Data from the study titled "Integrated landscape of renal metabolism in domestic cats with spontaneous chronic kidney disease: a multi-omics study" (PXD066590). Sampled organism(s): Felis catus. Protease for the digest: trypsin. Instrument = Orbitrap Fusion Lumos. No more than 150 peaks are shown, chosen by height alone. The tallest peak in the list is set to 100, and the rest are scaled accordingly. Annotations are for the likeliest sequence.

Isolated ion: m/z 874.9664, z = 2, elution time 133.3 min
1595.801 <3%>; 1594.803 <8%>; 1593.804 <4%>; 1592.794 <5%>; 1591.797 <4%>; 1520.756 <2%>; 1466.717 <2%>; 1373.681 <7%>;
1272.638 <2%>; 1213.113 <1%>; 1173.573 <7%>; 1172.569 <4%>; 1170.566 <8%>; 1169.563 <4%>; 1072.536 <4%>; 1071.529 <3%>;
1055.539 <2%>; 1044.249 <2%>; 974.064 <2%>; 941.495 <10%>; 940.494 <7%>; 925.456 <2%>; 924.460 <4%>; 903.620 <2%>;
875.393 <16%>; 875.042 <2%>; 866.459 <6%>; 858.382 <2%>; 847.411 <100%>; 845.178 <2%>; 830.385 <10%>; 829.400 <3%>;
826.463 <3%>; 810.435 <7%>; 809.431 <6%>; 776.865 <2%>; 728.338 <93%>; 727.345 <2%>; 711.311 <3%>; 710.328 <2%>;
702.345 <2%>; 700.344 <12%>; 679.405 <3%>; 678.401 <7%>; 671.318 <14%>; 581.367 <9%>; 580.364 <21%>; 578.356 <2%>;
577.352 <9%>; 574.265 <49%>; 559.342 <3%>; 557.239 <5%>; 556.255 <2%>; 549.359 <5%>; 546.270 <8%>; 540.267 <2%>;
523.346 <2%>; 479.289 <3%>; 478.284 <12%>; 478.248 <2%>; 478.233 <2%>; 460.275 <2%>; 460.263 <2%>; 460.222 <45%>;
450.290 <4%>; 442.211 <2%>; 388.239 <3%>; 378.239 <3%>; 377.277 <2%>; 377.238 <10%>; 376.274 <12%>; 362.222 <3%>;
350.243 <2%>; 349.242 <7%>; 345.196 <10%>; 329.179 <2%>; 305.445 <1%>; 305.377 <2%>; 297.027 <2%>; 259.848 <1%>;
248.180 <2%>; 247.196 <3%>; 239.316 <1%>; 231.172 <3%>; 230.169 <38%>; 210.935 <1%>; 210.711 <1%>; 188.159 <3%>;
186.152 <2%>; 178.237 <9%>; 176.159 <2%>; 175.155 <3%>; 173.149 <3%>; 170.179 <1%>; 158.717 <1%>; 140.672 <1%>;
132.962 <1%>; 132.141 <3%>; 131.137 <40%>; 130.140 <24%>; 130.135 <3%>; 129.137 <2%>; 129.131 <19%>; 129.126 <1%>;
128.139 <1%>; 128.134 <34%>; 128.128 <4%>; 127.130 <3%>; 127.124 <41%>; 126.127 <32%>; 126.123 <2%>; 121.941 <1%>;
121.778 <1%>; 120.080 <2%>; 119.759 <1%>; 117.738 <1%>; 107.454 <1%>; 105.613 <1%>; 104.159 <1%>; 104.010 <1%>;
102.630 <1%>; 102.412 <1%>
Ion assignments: 376.27 -> y1, 523.35 -> y2, 580.36 -> y3, 809.43 -> y5, 924.46 -> y6, 1071.53 -> y7, 1172.57 -> y8, 377.24 -> b1, 478.28 -> b2, 577.35 -> b3, 678.40 -> b4, 940.49 -> b6, 1169.56 -> b8, 460.28 -> b2-H2O, 559.34 -> b3-H2O, 349.24 -> a1, 450.29 -> a2, 549.36 -> a3, 120.08 -> imm(F), 230.17 -> whole tag, 126.12 -> tag reporter, 126.13 -> tag reporter, 127.12 -> tag reporter, 127.13 -> tag reporter, 128.13 -> tag reporter, 128.13 -> tag reporter, 128.14 -> tag reporter, 129.13 -> tag reporter, 129.13 -> tag reporter, 129.14 -> tag reporter, 130.14 -> tag reporter, 130.14 -> tag reporter, 131.14 -> tag reporter, 132.14 -> tag reporter isotope, 231.17 -> whole tag isotope, 350.24 -> a1 isotope, 377.28 -> y1 isotope, 378.24 -> b1 isotope, 479.29 -> b2 isotope, 578.36 -> b3 isotope, 581.37 -> y3 isotope, 679.41 -> b4 isotope, 925.46 -> y6 isotope, 1072.54 -> y7 isotope
Assignment: [TMT6plex]-FTVTFDNDGFK[TMT6plex]
Reliability: high, 99%
Modifications: a TMT 6/10/11-plex tag on the N-terminus and a TMT 6/10/11-plex tag on K11 | Monoisotopic mass: 1747.9187 Da | Explained intensity: 43% | Bond coverage: 9 of 10 | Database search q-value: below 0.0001 | Protein match: Galectin (LGALS2, A0ABI7ZHP8) | Protein positions: 115-125 | Species: Felis catus | Precursor neutral mass: 1747.918 Da